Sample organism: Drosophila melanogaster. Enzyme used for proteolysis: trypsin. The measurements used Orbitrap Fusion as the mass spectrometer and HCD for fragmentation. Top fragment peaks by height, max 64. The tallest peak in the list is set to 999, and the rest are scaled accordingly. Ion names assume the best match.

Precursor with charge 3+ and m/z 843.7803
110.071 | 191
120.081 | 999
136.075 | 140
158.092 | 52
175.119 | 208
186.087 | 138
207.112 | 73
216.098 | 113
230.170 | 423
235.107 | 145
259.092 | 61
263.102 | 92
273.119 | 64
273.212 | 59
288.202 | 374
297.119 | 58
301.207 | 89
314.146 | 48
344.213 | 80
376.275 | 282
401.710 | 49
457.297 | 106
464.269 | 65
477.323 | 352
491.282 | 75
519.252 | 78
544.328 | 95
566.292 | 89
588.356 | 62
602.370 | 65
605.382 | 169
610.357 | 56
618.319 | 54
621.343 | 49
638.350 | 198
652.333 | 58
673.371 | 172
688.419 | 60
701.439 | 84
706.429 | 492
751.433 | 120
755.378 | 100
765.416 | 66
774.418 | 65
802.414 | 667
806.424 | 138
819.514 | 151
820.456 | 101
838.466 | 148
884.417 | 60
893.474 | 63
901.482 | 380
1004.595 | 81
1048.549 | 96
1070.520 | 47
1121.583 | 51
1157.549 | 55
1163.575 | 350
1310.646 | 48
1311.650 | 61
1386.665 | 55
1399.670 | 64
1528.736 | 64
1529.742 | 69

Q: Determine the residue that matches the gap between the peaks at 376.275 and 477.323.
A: With a residue mass of 101.048, threonine (T) matches the gap of 101.048.

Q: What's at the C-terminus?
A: K, lysine.

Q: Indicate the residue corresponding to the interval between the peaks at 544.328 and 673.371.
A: The residue matching the gap of 129.043 is glutamate (E), residue mass 129.043.

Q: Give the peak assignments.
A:
376.275 → y1
477.323 → y2
605.382 → y3
706.429 → y4
819.514 → y5
1004.595 → y7
344.213 → b1
457.297 → b2
544.328 → b3
673.371 → b4
802.414 → b5
901.482 → b6
1048.549 → b7
1163.575 → b8
1310.646 → b9
588.356 → y3-NH3
688.419 → y4-H2O
774.418 → a5
158.092 → QG-CO internal
186.087 → QG internal
207.112 → FS-CO internal
216.098 → SQ internal
235.107 → FS internal
259.092 → EE internal
263.102 → FD internal
273.119 → SQG internal
314.146 → QGQ internal
120.081 → immonium F
230.170 → whole tag
1311.650 → b9 isotope

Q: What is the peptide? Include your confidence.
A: [TMT6plex]-NLSEEVFDFSQGQITQTK[TMT6plex]
Reliability: 99%

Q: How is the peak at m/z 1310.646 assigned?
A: m/z 1310.646 represents b9, namely the first 9 residues (NLSEEVFDF), charge 1+.

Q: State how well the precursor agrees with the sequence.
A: Theoretical m/z 843.7794; mass error +1.0 ppm.